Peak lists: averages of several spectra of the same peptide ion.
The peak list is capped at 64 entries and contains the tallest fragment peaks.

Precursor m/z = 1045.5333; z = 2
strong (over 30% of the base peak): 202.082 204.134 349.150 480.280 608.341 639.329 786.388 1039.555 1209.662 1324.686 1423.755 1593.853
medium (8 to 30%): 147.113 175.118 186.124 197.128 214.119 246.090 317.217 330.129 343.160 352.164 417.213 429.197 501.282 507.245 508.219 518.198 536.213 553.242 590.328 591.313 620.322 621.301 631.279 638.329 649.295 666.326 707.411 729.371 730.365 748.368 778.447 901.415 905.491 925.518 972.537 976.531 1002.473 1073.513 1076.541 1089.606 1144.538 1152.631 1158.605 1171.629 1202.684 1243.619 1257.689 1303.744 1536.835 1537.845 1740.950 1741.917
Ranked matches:
1. SN[+0.9840]FFGLVDGLNFAVQYLGK, 0.99
Mods: deamidation on N2; Cleavages seen: 15 of 18; From protein: Outer membrane porin F (ompF, P02931); Protein positions: 164-182; Organism: Escherichia coli
Matched peaks: y1 at 147.113, y2 at 204.134, y3 at 317.217, y4 at 480.280, y5 at 608.341, y6 at 707.411, y7 at 778.447, y8 at 925.518, y9 at 1039.555, y10 at 1152.631, y11 at 1209.662, y12 at 1324.686, y13 at 1423.755, y14 at 1536.835, y15 at 1593.853, y2-H2O at 186.124, y5-NH3 at 591.313, b5-H2O at 536.213, b6-H2O at 649.295, b7-H2O at 748.368, int(FFG) at 352.164, y14 isotope at 1537.845

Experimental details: Taxon: Escherichia coli. Fragmentation used: HCD.